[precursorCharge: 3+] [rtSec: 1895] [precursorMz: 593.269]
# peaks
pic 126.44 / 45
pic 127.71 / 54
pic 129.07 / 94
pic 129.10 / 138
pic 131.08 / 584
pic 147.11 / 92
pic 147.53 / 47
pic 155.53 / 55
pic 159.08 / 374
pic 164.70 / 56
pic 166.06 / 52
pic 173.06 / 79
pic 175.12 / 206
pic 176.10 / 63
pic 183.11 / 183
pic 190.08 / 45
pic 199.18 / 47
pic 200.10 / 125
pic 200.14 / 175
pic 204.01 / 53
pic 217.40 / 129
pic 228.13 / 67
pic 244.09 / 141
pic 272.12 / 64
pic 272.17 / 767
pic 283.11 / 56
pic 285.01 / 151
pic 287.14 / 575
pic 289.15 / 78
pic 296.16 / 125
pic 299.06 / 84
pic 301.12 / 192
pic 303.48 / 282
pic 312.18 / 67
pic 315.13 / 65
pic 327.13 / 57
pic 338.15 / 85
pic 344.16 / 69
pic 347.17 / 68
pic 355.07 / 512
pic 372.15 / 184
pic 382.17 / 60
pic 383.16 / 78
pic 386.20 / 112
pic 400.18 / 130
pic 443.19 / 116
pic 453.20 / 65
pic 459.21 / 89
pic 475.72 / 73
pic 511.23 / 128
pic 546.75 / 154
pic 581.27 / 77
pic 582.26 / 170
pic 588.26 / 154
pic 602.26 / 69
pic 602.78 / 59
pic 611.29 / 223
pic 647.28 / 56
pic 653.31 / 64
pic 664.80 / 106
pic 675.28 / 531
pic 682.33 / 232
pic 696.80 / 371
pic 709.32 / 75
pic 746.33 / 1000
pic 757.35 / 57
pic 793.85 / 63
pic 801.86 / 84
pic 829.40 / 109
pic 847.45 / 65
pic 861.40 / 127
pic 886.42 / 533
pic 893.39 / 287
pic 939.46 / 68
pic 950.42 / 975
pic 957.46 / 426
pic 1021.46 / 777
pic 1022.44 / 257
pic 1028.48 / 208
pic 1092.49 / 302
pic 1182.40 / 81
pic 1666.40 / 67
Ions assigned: 175.12 -> y1 | 312.18 -> y2 | 459.21 -> y3 | 588.26 -> y4 | 675.28 -> y5 | 338.15 -> y5 2+ | 746.33 -> y6 | 893.39 -> y7 | 950.42 -> y8 | 475.72 -> y8 2+ | 1021.46 -> y9 | 511.23 -> y9 2+ | 1092.49 -> y10 | 546.75 -> y10 2+ | 696.80 -> y13 2+ | 159.08 -> b2 | 287.14 -> b3 | 386.20 -> b4 | 757.35 -> b8 | 611.29 -> y5-CH4SO | 682.33 -> y6-CH4SO | 886.42 -> y8-CH4SO | 957.46 -> y9-CH4SO | 602.26 -> y11-NH3 2+ | 664.80 -> y13-CH4SO 2+ | 801.86 -> y15-NH3 2+ | 131.08 -> a2 | 129.07 -> int. AG | 173.06 -> int. GD | 200.10 -> int. AQ | 200.14 -> int. QV-CO | 228.13 -> int. QV | 244.09 -> int. DQ | 272.12 -> int. VGD | 301.12 -> int. GDQ | 315.13 -> int. DQA | 347.17 -> int. AAGF | 372.15 -> int. GDQA | 400.18 -> int. QVGD
Candidates:
1. SAQVGDQAAGFASEM[+15.9949]HR | very high, 99%
PTMs: oxidation on M15; Formula: C72H112N24O27S; Monoisotopic mass: 1776.7849 Da; Share of listed intensity explained: 66%; Bonds covered: 13 of 16; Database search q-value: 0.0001; Precursor neutral mass: 1776.785 Da

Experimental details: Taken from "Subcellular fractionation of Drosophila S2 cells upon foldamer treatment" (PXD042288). Sample origin: Drosophila melanogaster. The study examines how synthetic foldamers that mimic double-stranded DNA affect the chromatin-bound proteome, with a focus on interference with the origin recognition complex. Drosophila cells were grown with 10 µM foldamer or without foldamer for 48 h, then separated into subcellular fractions for proteomic comparison. Cells were separated with a subcellular protein fractionation kit with an adapted MNase step, then digested by iST with SP3. Peptides were run on nanoLC C18 with a 50-min gradient and DDA on a Q Exactive HF or Orbitrap Exploris 480. Digestion was done with trypsin. Tandem mass spectra were obtained on Q Exactive HF by means of HCD fragmentation.